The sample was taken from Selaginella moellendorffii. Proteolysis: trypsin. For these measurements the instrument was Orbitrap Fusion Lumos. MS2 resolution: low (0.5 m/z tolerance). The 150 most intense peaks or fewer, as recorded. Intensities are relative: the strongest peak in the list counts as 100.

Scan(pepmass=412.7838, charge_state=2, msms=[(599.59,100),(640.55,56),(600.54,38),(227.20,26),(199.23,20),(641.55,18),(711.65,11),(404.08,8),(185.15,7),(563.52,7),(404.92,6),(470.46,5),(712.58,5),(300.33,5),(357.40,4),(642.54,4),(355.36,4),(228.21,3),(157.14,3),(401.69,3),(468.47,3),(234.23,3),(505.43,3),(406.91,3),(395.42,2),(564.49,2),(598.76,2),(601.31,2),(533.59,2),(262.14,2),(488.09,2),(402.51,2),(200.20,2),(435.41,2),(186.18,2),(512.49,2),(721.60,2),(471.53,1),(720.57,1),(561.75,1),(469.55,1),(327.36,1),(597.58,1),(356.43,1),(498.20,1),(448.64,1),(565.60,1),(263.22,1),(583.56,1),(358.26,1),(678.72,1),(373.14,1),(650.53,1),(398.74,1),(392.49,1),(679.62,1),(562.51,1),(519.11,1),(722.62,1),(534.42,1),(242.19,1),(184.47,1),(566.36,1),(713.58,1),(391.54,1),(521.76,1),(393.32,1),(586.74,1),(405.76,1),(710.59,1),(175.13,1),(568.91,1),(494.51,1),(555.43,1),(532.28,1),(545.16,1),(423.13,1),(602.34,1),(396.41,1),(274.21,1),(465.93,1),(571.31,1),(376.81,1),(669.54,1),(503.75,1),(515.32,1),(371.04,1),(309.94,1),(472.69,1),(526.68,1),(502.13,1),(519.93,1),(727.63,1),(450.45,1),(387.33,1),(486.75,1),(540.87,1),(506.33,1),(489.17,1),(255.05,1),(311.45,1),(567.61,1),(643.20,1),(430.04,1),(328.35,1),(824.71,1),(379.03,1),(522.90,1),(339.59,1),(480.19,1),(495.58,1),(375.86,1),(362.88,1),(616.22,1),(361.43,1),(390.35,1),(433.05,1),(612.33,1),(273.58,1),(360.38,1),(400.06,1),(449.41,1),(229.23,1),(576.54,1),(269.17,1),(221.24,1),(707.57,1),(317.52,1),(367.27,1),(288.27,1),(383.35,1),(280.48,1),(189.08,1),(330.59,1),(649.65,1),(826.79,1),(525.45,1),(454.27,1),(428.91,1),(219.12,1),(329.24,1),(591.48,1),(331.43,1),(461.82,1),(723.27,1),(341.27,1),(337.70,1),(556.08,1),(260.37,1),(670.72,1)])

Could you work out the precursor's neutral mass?
It is 823.553 Da, since (m/z − 1.00728) × 2 gives that value.

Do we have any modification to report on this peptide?
No, nothing to report.

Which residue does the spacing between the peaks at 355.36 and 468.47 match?
Between the peaks lies a gap of 113.11, matching leucine or isoleucine (L/I), for which the residue mass is 113.08.

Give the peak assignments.
| m/z | ion |
|---|---|
| 185.15 | b2+ |
| 355.36 | b4+ |
| 356.43 | b4+ iso1 |
| 357.40 | y3+ |
| 358.26 | y3+ iso1 |
| 404.08 | p-H2O++ |
| 468.47 | b5+ |
| 469.55 | b5+ iso1 |
| 470.46 | y4+ |
| 471.53 | y4+ iso1 |
| 640.55 | y6+ |
| 641.55 | y6+ iso1 |
| 711.65 | y7+ |
| 712.58 | y7+ iso1 |

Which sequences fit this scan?
* IAGLIPIK 90%

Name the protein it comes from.
Plastid lipid-associated protein/fibrillin conserved domain-containing protein (SELMODRAFT_116147, D8SGD3), residues 142 to 149 (not unique: other genes encoding it, 1).